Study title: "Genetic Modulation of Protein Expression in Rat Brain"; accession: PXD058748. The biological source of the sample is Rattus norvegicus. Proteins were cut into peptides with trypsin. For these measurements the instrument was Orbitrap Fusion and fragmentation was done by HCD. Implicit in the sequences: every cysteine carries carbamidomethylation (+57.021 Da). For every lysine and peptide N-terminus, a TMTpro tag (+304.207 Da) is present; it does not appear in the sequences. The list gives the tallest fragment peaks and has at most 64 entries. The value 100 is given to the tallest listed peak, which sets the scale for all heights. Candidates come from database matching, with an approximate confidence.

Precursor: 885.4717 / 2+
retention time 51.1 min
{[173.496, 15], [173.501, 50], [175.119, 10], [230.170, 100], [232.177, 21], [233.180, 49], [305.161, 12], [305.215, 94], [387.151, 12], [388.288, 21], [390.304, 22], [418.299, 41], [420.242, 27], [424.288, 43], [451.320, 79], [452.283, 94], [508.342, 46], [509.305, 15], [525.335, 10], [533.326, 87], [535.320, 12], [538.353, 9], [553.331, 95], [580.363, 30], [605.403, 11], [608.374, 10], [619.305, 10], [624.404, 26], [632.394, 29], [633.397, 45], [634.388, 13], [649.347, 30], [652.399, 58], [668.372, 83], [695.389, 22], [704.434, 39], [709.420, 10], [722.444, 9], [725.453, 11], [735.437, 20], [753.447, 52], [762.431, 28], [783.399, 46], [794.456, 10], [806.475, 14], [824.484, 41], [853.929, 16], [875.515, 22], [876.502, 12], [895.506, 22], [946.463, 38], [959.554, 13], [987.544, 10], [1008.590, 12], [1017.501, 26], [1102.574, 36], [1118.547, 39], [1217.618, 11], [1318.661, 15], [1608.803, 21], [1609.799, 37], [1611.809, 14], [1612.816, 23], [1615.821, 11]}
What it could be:
1. FTVTAYDCGK 99%
Mods: only the fixed ones
Chemical formula: C67[13C]14H126N14[15N]4O23S
Intensity explained: 52%
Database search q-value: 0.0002
Organism: Rattus norvegicus
Order not shown by the fragments: none
Assigned peaks: 451.32 = y1 | 508.34 = y2 | 668.37 = y3 | 783.40 = y4 | 946.46 = y5 | 1017.50 = y6 | 1118.55 = y7 | 1217.62 = y8 | 1318.66 = y9 | 452.28 = b1 | 553.33 = b2 | 652.40 = b3 | 753.45 = b4 | 824.48 = b5 | 987.54 = b6 | 1102.57 = b7 | 535.32 = b2-18 | 634.39 = b3-18 | 735.44 = b4-18 | 806.48 = b5-18 | 424.29 = a1 | 525.34 = a2 | 624.40 = a3 | 725.45 = a4 | 959.55 = a6 | 305.22 = intact tag